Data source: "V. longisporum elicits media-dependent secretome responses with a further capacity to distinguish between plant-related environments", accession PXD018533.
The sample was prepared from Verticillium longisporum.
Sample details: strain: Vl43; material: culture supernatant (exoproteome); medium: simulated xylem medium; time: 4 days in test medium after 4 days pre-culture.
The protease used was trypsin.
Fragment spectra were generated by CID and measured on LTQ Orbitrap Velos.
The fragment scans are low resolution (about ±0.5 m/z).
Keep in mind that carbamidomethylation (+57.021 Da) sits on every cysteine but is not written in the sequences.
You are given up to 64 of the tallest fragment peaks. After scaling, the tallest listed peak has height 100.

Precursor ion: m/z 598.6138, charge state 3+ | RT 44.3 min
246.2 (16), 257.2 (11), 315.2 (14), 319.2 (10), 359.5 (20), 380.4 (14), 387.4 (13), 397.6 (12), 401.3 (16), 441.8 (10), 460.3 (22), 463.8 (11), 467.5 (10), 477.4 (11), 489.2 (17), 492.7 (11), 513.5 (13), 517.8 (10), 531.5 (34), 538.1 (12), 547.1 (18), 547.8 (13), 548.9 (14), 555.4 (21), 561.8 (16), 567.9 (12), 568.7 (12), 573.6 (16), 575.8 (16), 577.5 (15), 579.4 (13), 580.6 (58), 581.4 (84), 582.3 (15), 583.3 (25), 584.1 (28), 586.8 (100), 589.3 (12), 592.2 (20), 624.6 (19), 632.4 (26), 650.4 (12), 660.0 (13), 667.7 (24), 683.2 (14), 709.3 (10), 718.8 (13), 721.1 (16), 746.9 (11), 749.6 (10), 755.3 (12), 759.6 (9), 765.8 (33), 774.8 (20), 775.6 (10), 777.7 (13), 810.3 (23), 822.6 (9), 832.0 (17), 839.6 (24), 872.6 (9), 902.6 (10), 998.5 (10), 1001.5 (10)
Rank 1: LNGN(-17.03)DWCGTYVATIAR
Posterior probability: 0.25
Alternatives: LN(-17.03)GNDWCGTYVATIAR (0.10)
These differ only in where the modification sits.
Observed mass: 1792.820 Da
Fragment ions for the leading candidate: [(246.2, "y2"), (257.2, "a3"), (359.5, "y3"), (460.3, "y4"), (531.5, "y5"), (632.4, "b11²⁺"), (755.3, "y13²⁺"), (765.8, "b14-H2O²⁺"), (1001.5, "b9")]